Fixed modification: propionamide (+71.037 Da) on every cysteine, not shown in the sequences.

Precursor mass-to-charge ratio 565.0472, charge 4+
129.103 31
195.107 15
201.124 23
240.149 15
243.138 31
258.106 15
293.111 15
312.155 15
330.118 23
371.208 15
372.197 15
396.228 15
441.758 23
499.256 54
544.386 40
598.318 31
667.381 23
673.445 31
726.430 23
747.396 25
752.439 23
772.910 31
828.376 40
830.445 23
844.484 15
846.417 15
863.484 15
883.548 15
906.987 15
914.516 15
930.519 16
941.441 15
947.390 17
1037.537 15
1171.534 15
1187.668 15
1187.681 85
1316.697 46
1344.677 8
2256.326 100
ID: LEQQVDDLEGSLEQEKKIR
Reliability: weak, 50%
Other possibilities: LEQQVDDLEGSLEQEKKLR - weak, 50%
Precursor neutral mass: 2256.160 Da
Ions assigned for the leading candidate:
129.103 31 n/a
195.107 15 n/a
201.124 23 n/a
240.149 15 n/a
243.138 31 b2
258.106 15 n/a
293.111 15 n/a
312.155 15 n/a
330.118 23 n/a
371.208 15 n/a
372.197 15 n/a
396.228 15 n/a
441.758 23 n/a
499.256 54 b4
544.386 40 y4
598.318 31 b5
667.381 23 n/a
673.445 31 y5
726.430 23 n/a
747.396 25 n/a
752.439 23 n/a
772.910 31 y13^2+
828.376 40 b7
830.445 23 y14^2+
844.484 15 n/a
846.417 15 n/a
863.484 15 n/a
883.548 15 n/a
906.987 15 n/a
914.516 15 n/a
930.519 16 y7
941.441 15 b8
947.390 17 n/a
1037.537 15 n/a
1171.534 15 n/a
1187.668 15 y10
1187.681 85 n/a
1316.697 46 y11
1344.677 8 n/a
2256.326 100 n/a

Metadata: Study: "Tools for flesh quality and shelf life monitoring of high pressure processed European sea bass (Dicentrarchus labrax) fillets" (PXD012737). The origin of the sample is Dicentrarchus labrax. Conditions of this sample: run type: pooled QC. The peptides result from digestion with trypsin. The instrument was TripleTOF 5600.